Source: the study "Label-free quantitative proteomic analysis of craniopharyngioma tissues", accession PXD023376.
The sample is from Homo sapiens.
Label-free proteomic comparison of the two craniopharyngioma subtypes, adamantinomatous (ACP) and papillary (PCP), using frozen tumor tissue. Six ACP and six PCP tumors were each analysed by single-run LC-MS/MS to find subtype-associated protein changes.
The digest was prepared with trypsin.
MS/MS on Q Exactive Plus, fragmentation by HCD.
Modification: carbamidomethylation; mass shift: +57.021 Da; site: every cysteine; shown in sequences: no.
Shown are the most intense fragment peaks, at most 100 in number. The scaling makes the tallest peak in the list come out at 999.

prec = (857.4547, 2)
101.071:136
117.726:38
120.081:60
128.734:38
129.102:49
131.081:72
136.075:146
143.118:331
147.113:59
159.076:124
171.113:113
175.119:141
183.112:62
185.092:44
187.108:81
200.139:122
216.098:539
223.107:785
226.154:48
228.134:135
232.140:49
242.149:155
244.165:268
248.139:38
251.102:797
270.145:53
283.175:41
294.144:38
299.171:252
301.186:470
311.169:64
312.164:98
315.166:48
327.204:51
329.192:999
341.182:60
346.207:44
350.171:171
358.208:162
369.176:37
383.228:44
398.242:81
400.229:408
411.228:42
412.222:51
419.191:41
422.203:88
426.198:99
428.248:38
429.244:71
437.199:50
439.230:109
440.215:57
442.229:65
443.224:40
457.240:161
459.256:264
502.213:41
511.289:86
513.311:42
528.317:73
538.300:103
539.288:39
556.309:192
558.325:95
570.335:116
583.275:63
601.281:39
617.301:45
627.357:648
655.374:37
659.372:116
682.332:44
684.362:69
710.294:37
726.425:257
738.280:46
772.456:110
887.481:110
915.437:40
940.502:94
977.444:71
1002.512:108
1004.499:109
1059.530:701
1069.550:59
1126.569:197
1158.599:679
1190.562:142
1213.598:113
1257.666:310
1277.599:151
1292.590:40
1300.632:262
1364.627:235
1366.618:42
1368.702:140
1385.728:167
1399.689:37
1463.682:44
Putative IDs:
  SAGIQVVGDDLTVTNPK (prob. 99%)
Modified residues: none | Molecular formula: C73H124N20O27 | Precursor mass error: +0.2 ppm | Share of listed intensity explained: 40% | Backbone bonds with an ion: 15 of 16 | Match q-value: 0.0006 | From protein: Alpha-enolase (ENO1, P06733) | Neutral mass: 1712.895 Da | Cleavage: one end was not made by the enzyme | Order not fixed by the main ion series: S1-A2
Fragment assignments: immonium Q (101.071) | y1-H2O+ (129.102) | a2+ (131.081) | y1+ (147.113) | b2+ (159.076) | b3+ (216.098) | y2-H2O+ (226.154) | int(AGI) (242.149) | y2+ (244.165) | int(GIQ) (299.171) | b4-H2O+ (311.169) | int(VTN) (315.166) | int(QVV) (327.204) | y3-NH3+ (341.182) | y3+ (358.208) | int(GIQV) (398.242) | int(VTNP) (412.222) | a5+ (429.244) | b5-H2O+ (439.230) | b5-NH3+ (440.215) | y4-NH3+ (442.229) | b5+ (457.240) | y4+ (459.256) | a6+ (528.317) | b6-H2O+ (538.300) | b6-NH3+ (539.288) | b6+ (556.309) | y5+ (558.325) | b7+ (655.374) | y6+ (659.372) | y13-H2O++ (684.362) | y7+ (772.456) | y8+ (887.481) | y9+ (1002.512) | y10+ (1059.530) | y11+ (1158.599) | y12+ (1257.666) | y13-NH3+ (1368.702) | y13+ (1385.728)